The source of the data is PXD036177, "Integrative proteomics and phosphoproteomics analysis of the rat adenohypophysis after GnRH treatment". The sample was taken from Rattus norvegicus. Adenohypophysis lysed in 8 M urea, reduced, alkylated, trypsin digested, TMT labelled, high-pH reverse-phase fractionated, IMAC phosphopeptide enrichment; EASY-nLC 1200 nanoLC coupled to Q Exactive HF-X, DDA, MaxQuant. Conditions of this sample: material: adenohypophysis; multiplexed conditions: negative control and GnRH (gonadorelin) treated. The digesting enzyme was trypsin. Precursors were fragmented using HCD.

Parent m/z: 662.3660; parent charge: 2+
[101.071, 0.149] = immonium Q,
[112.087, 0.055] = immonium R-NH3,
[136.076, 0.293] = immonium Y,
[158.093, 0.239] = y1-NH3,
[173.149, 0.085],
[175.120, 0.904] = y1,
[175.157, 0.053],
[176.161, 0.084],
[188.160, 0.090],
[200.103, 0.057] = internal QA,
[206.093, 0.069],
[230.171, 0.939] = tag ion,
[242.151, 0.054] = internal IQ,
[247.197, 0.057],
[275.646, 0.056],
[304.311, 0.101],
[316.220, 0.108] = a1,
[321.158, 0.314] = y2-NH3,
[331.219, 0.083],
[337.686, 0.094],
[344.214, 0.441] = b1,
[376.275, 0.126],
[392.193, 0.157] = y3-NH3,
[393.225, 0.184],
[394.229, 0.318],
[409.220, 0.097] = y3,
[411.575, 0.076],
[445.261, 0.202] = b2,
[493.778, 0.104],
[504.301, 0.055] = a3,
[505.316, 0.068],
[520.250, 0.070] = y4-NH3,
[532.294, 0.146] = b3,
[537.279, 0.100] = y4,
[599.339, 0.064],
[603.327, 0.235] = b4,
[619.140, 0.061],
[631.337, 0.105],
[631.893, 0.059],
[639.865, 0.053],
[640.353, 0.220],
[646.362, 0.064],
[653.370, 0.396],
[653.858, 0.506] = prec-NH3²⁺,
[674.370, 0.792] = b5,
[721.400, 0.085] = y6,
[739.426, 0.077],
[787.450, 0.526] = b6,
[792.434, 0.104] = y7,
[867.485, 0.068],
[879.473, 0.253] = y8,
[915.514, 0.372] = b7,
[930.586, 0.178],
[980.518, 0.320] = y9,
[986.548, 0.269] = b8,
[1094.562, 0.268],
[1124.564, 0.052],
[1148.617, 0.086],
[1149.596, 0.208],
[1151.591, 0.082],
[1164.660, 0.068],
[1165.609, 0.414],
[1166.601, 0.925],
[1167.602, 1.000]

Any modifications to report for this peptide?
Affirmative: a TMT 6/10/11-plex tag on the N-terminus.

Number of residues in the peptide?
10 amino acid residues.

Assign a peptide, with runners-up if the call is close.
[TMT6plex]-NTSAAIQAYR
Confidence in the match: 99%

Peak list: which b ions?
b1, b2, b3, b4, b5, b6, b7 and b8.